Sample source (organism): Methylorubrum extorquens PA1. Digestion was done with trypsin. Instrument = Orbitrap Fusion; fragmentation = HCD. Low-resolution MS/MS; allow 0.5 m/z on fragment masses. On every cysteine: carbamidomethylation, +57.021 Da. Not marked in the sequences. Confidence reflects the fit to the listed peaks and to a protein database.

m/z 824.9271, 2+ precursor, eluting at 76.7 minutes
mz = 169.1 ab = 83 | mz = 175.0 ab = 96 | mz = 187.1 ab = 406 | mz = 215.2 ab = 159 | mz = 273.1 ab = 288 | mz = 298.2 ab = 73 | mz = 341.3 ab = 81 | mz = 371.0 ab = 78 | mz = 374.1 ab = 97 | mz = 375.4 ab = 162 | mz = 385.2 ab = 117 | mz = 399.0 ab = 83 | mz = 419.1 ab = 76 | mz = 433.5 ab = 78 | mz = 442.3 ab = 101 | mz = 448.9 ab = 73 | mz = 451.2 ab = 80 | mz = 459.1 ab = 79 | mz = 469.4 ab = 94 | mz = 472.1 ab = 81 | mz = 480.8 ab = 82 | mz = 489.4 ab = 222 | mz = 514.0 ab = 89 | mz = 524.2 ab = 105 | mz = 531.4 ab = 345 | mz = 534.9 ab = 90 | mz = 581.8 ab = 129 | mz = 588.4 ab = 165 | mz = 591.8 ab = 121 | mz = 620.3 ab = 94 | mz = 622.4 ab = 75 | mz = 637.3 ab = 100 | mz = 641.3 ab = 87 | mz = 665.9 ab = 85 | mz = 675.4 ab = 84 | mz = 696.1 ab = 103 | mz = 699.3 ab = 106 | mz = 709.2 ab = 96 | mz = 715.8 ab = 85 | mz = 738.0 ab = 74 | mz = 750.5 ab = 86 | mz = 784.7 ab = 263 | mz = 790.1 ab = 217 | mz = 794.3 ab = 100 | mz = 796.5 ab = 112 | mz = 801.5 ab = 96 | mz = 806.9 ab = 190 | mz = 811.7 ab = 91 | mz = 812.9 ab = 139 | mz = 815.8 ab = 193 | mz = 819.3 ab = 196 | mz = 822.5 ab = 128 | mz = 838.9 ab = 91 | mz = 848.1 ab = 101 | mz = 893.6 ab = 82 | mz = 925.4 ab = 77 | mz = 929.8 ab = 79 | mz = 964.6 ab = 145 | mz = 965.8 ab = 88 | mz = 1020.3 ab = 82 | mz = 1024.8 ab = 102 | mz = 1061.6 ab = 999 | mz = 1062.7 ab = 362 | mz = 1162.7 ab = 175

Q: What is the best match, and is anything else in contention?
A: TLSGQTPAAFWNSLR (prob. 0.99)

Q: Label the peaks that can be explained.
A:
a2	187.1
b2	215.2
b4-H2O	341.3
y3	375.4
b5-H2O	469.4
y4	489.4
y9^2	531.4
b6	588.4
y5	675.4
y6	822.5
y7	893.6
y8	964.6
y8 iso1	965.8
y9	1061.6
y9 iso1	1062.7
y10	1162.7

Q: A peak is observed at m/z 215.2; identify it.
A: The signal at m/z 215.2 corresponds to b2, namely the first 2 residues (TL), charge 1+.

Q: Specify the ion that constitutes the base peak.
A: The peak at m/z 1061.6 is the ion y9, which here means the last 9 residues (PAAFWNSLR), charge 1+.

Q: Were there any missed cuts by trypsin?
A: None.